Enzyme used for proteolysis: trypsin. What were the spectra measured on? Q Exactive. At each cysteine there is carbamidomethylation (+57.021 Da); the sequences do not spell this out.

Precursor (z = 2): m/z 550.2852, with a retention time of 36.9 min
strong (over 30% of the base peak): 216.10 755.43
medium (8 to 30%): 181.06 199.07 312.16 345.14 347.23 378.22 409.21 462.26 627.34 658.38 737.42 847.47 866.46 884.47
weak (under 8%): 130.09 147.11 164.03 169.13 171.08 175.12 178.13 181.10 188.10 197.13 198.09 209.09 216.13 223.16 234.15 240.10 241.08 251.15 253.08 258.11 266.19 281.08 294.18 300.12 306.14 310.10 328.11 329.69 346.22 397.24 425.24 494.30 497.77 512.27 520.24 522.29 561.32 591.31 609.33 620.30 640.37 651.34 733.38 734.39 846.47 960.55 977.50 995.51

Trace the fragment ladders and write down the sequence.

The neutral mass of the precursor (m/z 550.2852, 2+) is 1098.556 Da.

y ladder, starting at 19.018 for water plus a proton, read from the C-terminus:
y1 147.11: +128.09 = K
y2 234.15: +87.04 = S
y3 347.23: +113.08 = L/I
y4 462.26: +115.03 = D
y5 561.32: +99.06 = V
y6 658.38: +97.06 = P
y7 755.43: +97.05 = P
y8 884.47: +129.04 = E
From: last y ion; to: whole peptide (MH+); difference: 215.09 = a gap that could be N + T, or Q + S

The b-ion series, read from the N-terminus, with a start of 1.007 (one proton):
b2 216.10: +215.09 = a gap that could be N + T, or Q + S
b3 345.14: +129.04 = E

Sequence with mass gaps: (215.09 Da)EPPVDLSK. Each L may be isoleucine.

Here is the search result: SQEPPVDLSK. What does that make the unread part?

215.09 = SQ (calculated 215.091)
Peptide mass: 1098.556 Da (calculated).

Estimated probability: 99%
Fragment matches: 130.09 (y1-NH3) | 147.11 (y1) | 169.13 (int PV-CO) | 188.10 (a2) | 197.13 (int PV) | 198.09 (b2-H2O) | 199.07 (b2-NH3) | 216.10 (b2) | 216.13 (y2-H2O) | 234.15 (y2) | 240.10 (int QE-H2O) | 258.11 (int QE) | 294.18 (int PPV) | 312.16 (int PVD) | 328.11 (b3-NH3) | 329.69 (y6 2+) | 345.14 (b3) | 347.23 (y3) | 378.22 (y7 2+) | 409.21 (int PPVD) | 425.24 (int PVDL) | 462.26 (y4) | 497.77 (y9-H2O 2+) | 512.27 (int PVDLS) | 522.29 (int PPVDL) | 561.32 (y5) | 609.33 (int PPVDLS) | 620.30 (b6-H2O) | 640.37 (y6-H2O) | 658.38 (y6) | 737.42 (y7-H2O) | 755.43 (y7) | 866.46 (y8-H2O) | 884.47 (y8) | 995.51 (y9-NH3)